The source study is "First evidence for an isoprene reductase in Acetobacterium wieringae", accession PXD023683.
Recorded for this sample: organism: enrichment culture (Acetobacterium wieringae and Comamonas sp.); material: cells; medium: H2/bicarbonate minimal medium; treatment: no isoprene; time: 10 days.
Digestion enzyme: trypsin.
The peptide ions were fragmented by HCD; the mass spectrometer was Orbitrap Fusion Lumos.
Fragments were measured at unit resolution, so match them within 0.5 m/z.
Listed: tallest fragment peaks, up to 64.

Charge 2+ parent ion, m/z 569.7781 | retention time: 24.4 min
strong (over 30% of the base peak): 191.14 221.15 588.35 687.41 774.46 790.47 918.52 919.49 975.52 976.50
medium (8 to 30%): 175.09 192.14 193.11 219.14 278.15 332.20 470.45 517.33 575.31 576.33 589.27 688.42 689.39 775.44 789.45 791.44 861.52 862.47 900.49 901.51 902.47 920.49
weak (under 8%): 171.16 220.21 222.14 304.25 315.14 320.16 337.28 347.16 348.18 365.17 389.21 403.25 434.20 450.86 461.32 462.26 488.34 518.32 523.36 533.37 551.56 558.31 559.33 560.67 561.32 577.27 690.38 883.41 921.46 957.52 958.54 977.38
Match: YGGSSVANVER [99%]
PTMs: none | Elemental formula: C47H75N15O18 | Theoretical neutral mass: 1137.5415 Da | Mass error: +0.2 ppm | Matched intensity: 62% | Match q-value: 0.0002 | Order not shown by the fragments: none
Labelled peaks: 175.09 y1, 193.11 a2, 221.15 b2, 278.15 b3, 304.25 y2, 337.28 a4, 347.16 b4-H2O, 365.17 b4, 403.25 y3, 434.20 b5-H2O, 488.34 y10++, 517.33 y4, 518.32 y4 iso1, 523.36 a6, 533.37 b6-H2O, 588.35 y5, 589.27 y5 iso1, 687.41 y6, 774.46 y7, 775.44 y7 iso1, 861.52 y8, 862.47 y8 iso1, 900.49 y9-H2O, 901.51 y9-NH3, 902.47 y9-NH3 iso1, 918.52 y9, 957.52 y10-H2O, 975.52 y10, 976.50 y10 iso1